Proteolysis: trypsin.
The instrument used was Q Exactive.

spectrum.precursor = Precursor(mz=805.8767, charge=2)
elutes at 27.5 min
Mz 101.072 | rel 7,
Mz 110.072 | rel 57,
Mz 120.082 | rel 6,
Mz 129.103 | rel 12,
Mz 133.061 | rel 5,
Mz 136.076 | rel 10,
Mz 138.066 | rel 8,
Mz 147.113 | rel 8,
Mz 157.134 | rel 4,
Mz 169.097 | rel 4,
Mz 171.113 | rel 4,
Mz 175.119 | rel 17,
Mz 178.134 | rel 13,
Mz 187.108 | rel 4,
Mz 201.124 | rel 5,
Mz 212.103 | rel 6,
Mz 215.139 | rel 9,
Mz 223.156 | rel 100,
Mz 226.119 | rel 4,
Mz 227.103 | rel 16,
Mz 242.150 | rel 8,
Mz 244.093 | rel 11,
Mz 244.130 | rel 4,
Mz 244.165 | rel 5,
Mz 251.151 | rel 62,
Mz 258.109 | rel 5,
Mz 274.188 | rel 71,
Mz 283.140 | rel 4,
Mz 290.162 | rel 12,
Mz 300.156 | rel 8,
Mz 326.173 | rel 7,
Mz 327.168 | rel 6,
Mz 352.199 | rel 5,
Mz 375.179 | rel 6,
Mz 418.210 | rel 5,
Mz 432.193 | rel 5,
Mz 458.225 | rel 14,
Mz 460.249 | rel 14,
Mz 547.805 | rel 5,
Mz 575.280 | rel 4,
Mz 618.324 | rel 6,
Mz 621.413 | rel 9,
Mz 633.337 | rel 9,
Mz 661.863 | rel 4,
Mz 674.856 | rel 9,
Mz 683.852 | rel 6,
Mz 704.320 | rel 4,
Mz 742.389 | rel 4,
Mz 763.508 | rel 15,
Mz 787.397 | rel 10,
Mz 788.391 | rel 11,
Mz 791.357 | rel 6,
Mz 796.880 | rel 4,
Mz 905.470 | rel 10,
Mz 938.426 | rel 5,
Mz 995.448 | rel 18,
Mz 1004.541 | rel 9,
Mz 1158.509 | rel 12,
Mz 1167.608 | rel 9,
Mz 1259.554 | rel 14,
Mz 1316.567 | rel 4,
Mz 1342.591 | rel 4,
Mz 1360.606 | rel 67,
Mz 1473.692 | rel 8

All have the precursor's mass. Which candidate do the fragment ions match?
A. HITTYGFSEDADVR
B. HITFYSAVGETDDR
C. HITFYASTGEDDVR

A
b and y ions matched: 14 for A, 7 for B and 8 for C.

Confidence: 99%
Annotated peaks: 110.072 [immonium H] | 120.082 [immonium F] | 136.076 [immonium Y] | 175.119 [y1] | 215.139 [IT internal] | 223.156 [a2] | 251.151 [b2] | 274.188 [y2] | 352.199 [b3] | 460.249 [y4] | 575.280 [y5] | 704.320 [y6] | 791.357 [y7] | 796.880 [prec-H2O^2+] | 938.426 [y8] | 995.448 [y9] | 1158.509 [y10] | 1259.554 [y11] | 1342.591 [y12-H2O] | 1360.606 [y12] | 1473.692 [y13]